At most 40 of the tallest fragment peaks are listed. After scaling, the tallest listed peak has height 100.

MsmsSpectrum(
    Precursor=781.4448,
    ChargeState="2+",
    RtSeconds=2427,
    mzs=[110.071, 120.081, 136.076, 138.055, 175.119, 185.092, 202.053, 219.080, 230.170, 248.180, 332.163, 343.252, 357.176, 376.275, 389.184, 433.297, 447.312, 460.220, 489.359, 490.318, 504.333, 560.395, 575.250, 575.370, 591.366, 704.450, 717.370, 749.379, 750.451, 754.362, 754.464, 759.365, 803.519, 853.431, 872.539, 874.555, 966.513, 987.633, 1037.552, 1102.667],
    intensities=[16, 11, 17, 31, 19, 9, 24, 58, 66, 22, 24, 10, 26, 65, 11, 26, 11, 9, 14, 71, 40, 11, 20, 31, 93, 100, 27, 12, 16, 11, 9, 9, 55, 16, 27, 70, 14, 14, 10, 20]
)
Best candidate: AM[Oxidation]LQDIAVLTGGK[TMT6plex] - 99%
Molecular formula: C65[13C]4H121N16[15N]O21S | Cleavages seen: 11 of 12 | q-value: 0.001
Explained peaks: b2+ = 219.080 | whole tag = 230.170 | b3+ = 332.163 | LQD internal = 357.176 | y1+ = 376.275 | M[Oxidation]LQ internal = 389.184 | y2+ = 433.297 | b4+ = 460.220 | y3+ = 490.318 | b5+ = 575.250 | y4+ = 591.366 | y5+ = 704.450 | b7+ = 759.365 | y6+ = 803.519 | y7+ = 874.555 | y8+ = 987.633 | y9+ = 1102.667

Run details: This sample is of Oceanidesulfovibrio marinus origin. Digestion enzyme: trypsin. Measured on Q Exactive Plus (HCD).